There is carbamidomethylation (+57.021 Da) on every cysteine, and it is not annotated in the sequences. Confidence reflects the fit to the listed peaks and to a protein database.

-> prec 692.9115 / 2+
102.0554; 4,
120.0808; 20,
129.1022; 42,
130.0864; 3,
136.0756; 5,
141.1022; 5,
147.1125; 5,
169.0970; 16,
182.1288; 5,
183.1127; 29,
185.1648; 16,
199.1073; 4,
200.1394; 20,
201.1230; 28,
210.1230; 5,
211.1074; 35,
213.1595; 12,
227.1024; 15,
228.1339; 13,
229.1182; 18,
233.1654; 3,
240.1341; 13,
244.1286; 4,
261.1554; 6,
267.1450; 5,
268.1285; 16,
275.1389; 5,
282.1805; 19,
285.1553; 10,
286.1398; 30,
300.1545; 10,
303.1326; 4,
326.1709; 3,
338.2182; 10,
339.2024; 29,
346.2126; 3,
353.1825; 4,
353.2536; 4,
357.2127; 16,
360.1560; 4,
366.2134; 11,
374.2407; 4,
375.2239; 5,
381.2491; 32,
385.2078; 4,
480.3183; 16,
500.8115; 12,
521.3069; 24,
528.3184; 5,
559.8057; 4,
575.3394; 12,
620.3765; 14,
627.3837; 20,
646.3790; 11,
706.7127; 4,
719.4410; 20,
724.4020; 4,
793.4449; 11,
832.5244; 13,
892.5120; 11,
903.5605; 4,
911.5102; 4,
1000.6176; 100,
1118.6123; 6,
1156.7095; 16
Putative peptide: Q[Deamidated]VGVPAIVVFLNK 90%; QVGVPAIVVFLNK picked at isotope +1 5%
Deamidation and a 13C precursor both add about 1 Da.
Mods: deamidation on Q1 | Elemental formula: C66H109N15O17 | Mass error: -3.0 ppm | Intensity explained: 70% | Cleavages seen: 11 of 12 | Protein: Elongation factor Tu (tuf, B9L7I8) | Neutral mass: 1383.808 Da | Stretches of unproven order: Q1-V2
Identified fragments under the best match: y9+ 1000.62 | y1-H2O+ 129.10 | b2-H2O+ 211.11 | internal-VPAI 381.25 | b3+ 286.14 | a2+ 201.12 | y4+ 521.31 | y6+ 719.44 | internal-LN-CO 200.14 | internal-PAIVVF 627.38 | immonium F 120.08 | internal-PAI 282.18 | b2+ 229.12 | internal-PAIVV 480.32 | y3-NH3+ 357.21 | y11+ 1156.71 | internal-IV-CO 185.16 | b3-H2O+ 268.13 | internal-PA 169.10 | y5+ 620.38 | y7+ 832.52 | internal-LN 228.13 | internal-IV 213.16 | y9++ 500.81 | y2+ 261.16 | y1+ 147.11 | internal-PA-CO 141.10 | y8+ 903.56 | y3+ 374.24 | b4+ 385.21 | a1+ 102.06 | y2-NH3+ 244.13 | internal-VVF 346.21 | y1-NH3+ 130.09

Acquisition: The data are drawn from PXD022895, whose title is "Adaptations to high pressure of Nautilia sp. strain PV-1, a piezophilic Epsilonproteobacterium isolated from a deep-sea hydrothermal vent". The specimen is from Nautilia sp. PV-1. Sample details: strain: PV-1; material: cells; genome: NZ_CP026530. Digestion of the proteins employed trypsin. Acquisition instrument: Q Exactive HF.